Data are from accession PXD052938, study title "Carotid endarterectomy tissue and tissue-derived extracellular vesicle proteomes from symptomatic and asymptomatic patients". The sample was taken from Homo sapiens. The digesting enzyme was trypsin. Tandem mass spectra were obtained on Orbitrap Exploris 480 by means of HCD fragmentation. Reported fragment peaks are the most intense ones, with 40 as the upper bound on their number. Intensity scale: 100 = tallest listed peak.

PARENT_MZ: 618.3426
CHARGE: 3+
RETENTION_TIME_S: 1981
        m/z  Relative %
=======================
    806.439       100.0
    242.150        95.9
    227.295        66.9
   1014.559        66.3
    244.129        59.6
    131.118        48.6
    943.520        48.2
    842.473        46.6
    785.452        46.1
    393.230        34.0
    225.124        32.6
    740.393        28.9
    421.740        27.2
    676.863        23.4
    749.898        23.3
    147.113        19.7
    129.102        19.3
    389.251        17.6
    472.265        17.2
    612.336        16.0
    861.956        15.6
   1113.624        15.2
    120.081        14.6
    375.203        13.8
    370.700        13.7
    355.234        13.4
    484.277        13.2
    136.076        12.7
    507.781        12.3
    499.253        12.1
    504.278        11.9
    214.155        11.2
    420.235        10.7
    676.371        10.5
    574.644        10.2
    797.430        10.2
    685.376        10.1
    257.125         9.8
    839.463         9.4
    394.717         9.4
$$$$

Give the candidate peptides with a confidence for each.
LQLEQQVATGPALDNKK
Chance of being right: 99%
Alternative assignments: none

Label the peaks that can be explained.
129.102: y1-H2O+, 147.113: y1+, 214.155: a2+, 225.124: b2-NH3+, 242.150: b2+, 244.129: y4-NH3++, 257.125: int(QQ), 355.234: b3+, 389.251: y3+, 393.230: y7++, 421.740: y8++, 472.265: y9++, 484.277: b4+, 499.253: int(QLEQ), 504.278: y4+, 507.781: y10++, 612.336: b5+, 676.371: y13-H2O++, 676.863: y13-NH3++, 685.376: y13++, 740.393: b6+, 749.898: y14++, 785.452: y7+, 797.430: y15-H2O++, 806.439: y15++, 839.463: b7+, 842.473: y8+, 861.956: y16-NH3++, 943.520: y9+, 1014.559: y10+, 1113.624: y11+